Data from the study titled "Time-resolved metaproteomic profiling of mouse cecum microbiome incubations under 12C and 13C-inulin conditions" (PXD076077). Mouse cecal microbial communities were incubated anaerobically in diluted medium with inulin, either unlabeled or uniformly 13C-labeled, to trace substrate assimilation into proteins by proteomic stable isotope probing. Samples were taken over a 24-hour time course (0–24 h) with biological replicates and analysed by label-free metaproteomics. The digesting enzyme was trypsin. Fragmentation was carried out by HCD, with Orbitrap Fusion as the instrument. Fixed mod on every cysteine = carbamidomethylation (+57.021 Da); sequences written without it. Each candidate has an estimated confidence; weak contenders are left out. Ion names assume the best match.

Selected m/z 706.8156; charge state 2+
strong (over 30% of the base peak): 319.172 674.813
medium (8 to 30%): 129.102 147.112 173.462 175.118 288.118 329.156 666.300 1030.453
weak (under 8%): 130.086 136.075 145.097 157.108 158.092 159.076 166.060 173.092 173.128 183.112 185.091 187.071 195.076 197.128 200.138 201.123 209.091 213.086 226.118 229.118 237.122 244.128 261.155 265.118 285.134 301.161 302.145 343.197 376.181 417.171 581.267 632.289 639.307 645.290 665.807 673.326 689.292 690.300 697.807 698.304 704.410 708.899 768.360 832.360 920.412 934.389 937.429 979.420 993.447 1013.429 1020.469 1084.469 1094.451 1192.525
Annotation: y1 +R (175.118); y3 +GS (319.172); y5 +FD (581.267); y8 +QVE (937.429); y9 +M(+15.99) (1084.469); b3 +RGD (329.156); b7 (832.360); b8 +F (979.420); b9 +D (1094.451); y1-H2O (157.108); y1-NH3 (158.092); y3-NH3 (302.145); y4-NH3 (417.171); y8-NH3 (920.412); y9-CH4SO (1020.469); y11-CH4SO (1192.525); b7-CH4SO (768.360); b9-CH4SO (1030.453); a3 (301.161); precursor-CH4SO++ (674.813); precursor-H2O++ (697.807); precursor-NH3++ (698.304)
Candidates, best first:
1) RGDM(+15.99)QVEFDGSR (confident, 99%)
Modifications: oxidation on M4; Mass error: +1.1 ppm; Explained intensity: 63%; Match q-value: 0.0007; Residues the ladder does not order: R1-D3, Q5-E7, G10-S11